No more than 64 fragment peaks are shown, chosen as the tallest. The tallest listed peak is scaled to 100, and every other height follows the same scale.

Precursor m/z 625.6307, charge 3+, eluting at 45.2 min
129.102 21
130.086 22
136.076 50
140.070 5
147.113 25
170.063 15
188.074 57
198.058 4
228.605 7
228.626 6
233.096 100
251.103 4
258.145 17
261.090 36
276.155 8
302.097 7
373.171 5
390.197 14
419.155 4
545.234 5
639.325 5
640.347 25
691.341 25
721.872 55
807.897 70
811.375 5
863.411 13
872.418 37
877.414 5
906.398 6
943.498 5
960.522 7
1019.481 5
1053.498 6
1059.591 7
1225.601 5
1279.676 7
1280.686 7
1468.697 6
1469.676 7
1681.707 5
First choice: MEGDYGYVRLPGFNEK
Confidence: 0.99
Close rivals: none in contention
Monoisotopic mass: 1873.8669 Da
Error: +1.8 ppm
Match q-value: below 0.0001
Source protein: Carboxy-terminal processing protease (CCNA_03548, A0A0H3CF90)
Position in protein: 192-207
Protein's organism: Caulobacter vibrioides
Precursor neutral mass: 1873.870 Da
Explained peaks:
129.102 21 y1-H2O+
130.086 22 y1-NH3+
136.076 50 Imm-Y
140.070 5 unknown
147.113 25 y1+
170.063 15 unknown
188.074 57 unknown
198.058 4 unknown
228.605 7 unknown
228.626 6 unknown
233.096 100 a2+
251.103 4 unknown
258.145 17 y2-H2O+
261.090 36 b2+
276.155 8 y2+
302.097 7 int. EGD
373.171 5 y3-NH3+
390.197 14 y3+
419.155 4 unknown
545.234 5 int. PGFNE
639.325 5 unknown
640.347 25 y11++
691.341 25 y6+
721.872 55 y12++
807.897 70 y14++
811.375 5 unknown
863.411 13 y15-H2O++
872.418 37 y15++
877.414 5 unknown
906.398 6 unknown
943.498 5 y8-NH3+
960.522 7 y8+
1019.481 5 unknown
1053.498 6 unknown
1059.591 7 y9+
1225.601 5 unknown
1279.676 7 y11+
1280.686 7 y11+ isotope
1468.697 6 unknown
1469.676 7 unknown
1681.707 5 unknown

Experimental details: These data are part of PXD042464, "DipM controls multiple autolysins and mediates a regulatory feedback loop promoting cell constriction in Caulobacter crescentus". The specimen is from Caulobacter vibrioides. Sample conditions: strain: NA1000 derivative; material: cells; extract: anti-FLAG co-immunoprecipitation after formaldehyde crosslinking. The protein sample was treated with trypsin for digestion. Instrument and fragmentation method: Q Exactive Plus, HCD.